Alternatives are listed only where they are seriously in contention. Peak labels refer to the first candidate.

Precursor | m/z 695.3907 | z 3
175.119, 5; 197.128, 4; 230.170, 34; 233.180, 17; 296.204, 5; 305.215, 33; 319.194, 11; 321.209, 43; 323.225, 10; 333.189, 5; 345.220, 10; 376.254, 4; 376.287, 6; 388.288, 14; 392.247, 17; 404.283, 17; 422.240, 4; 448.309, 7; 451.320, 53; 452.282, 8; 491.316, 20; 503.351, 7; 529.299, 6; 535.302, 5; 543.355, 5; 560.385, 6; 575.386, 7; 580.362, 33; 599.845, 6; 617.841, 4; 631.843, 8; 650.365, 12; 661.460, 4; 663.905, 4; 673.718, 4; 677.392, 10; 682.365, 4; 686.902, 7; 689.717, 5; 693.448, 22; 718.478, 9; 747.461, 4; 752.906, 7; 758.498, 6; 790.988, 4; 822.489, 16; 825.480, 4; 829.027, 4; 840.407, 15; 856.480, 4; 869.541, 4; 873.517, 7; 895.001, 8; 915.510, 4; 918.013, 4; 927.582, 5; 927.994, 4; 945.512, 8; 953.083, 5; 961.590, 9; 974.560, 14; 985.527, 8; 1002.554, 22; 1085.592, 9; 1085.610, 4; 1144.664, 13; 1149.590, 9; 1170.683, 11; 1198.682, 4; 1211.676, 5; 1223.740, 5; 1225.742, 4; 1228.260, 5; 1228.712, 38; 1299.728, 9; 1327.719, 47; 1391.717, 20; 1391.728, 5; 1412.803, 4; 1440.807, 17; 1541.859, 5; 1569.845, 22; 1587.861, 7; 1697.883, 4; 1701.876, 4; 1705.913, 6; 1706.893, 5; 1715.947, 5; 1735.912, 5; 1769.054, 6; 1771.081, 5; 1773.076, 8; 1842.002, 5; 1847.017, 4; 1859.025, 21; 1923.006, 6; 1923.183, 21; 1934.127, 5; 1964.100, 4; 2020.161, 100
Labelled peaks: 451.32: y1, 1327.72: b9-CH4SO, 580.36: y2, 305.22: whole tag, 1002.55: b6, 1569.85: b11-CH4SO, 693.45: y3, 1391.72: b9, 404.28: b1, 1440.81: b10-CH4SO, 822.49: y4, 974.56: a6, 1149.59: b7, 1085.59: b7-CH4SO, 631.84: b8++, 985.53: b6-NH3, 873.52: b5, 752.91: b10++, 376.29: a1, 560.39: b2, 543.36: b2-NH3, 689.72: precursor-NH3+++, 1198.68: b8-CH4SO, 856.48: b5-NH3
Peptide candidates:
  [TMTpro]-VRPSEEM[Oxidation]IELEK[TMTpro] | 99%
Mods: a TMTpro tag on the N-terminus, oxidation on M7 and a TMTpro tag on K12
Elemental formula: C78[13C]14H156N18[15N]4O29S
Calculated mass: 2083.1480 Da
Mass error: +1.1 ppm
Explained intensity: 35%
Cleavages seen: 9 of 11
Taxon: Mus musculus
Order not fixed by the main ion series: P3-E5

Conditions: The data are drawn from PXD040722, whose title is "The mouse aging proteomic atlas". Organism(s): Mus musculus. Experimental condition: strain: C57BL/6J; genotype: wild type; mixed in run: ages 6, 15, 24 and 30 months. The peptides result from digestion with trypsin. These spectra were measured on Orbitrap Fusion Lumos.